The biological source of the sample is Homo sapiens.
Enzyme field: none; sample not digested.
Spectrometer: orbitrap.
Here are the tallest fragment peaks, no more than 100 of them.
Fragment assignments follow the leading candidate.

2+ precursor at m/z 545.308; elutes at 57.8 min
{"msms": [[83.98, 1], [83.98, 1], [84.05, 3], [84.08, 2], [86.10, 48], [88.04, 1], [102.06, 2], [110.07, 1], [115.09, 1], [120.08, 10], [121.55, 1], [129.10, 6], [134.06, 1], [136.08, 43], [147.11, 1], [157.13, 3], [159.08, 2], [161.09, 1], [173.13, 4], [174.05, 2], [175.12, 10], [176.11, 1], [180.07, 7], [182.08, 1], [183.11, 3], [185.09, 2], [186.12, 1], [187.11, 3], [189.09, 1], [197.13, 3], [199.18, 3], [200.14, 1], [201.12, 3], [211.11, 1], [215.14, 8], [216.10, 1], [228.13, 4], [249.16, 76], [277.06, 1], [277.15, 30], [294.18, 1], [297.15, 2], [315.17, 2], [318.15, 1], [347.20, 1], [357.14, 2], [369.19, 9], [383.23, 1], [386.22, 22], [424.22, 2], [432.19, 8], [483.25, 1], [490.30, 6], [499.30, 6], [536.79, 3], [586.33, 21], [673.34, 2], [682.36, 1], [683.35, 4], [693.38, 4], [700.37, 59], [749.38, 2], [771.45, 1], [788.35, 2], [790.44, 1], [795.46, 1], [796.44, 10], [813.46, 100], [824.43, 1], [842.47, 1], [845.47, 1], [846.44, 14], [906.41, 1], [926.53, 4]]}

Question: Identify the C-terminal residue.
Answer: R, arginine.

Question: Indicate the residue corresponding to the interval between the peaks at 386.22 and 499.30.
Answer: The peaks are 113.08 apart, matching leucine or isoleucine (L/I) with residue mass 113.08.

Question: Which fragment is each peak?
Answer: {"y1": 175.12, "y3": 386.22, "y4": 499.30, "y5": 586.33, "y6": 700.37, "y7": 813.46, "b2": 277.15, "y3-NH3": 369.19, "y6-H2O": 682.36, "y6-NH3": 683.35, "y7-NH3": 796.44, "a2": 249.16, "int(SL-CO)": 173.13, "int(SL-H2O)": 183.11, "int(IN-CO)": 200.14, "int(SL)": 201.12, "int(IN)": 228.13, "int(INS-H2O)": 297.15, "int(INS)": 315.17, "imm L/I": 86.10, "imm Y": 136.08}

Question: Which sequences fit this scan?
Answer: YIINSLPNR [near certain]